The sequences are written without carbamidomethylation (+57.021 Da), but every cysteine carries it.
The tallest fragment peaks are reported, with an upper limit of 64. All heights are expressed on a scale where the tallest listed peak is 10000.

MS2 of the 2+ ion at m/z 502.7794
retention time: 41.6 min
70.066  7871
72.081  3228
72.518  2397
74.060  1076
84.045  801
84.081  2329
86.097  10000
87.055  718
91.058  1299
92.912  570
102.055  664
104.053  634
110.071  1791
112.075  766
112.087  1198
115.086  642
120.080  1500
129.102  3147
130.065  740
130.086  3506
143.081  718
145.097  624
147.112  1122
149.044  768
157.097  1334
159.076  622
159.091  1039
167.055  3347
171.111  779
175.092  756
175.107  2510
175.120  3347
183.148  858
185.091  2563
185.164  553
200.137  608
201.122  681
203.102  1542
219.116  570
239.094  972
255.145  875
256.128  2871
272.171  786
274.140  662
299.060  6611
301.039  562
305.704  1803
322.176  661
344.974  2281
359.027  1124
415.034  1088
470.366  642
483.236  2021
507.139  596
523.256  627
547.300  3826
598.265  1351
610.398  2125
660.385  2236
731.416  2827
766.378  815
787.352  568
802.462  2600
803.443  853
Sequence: TTAALGMALR (confidence 99%)
Modifications: none
Theoretical neutral mass: 1003.5485 Da
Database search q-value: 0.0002
Organism: Nitrospira moscoviensis
Residues whose order the peaks leave open: G6-L9
Peak identities:
a1: 74.060
immonium L/I: 86.097
immonium M: 104.053
immonium R-NH3: 112.087
a2: 175.107
y1: 175.120
b2-H2O: 185.091
b2: 203.102
b3-H2O: 256.128
b3: 274.140
y5: 547.300
y6: 660.385
y7: 731.416
y8: 802.462

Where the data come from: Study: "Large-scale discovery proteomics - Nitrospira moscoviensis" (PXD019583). The biological material was derived from Nitrospira moscoviensis. Recorded for this sample: run type: fraction series; strain: M-1; genome: NZ_CP011801.1; material: cells; medium: NOB mineral salts medium with nitrite; setting: membrane bioreactor, steady state; extract: soluble protein fraction, high pH reversed-phase fractionated; fraction: high pH fraction 5. Proteolysis was carried out with trypsin. Source instrument: Q Exactive.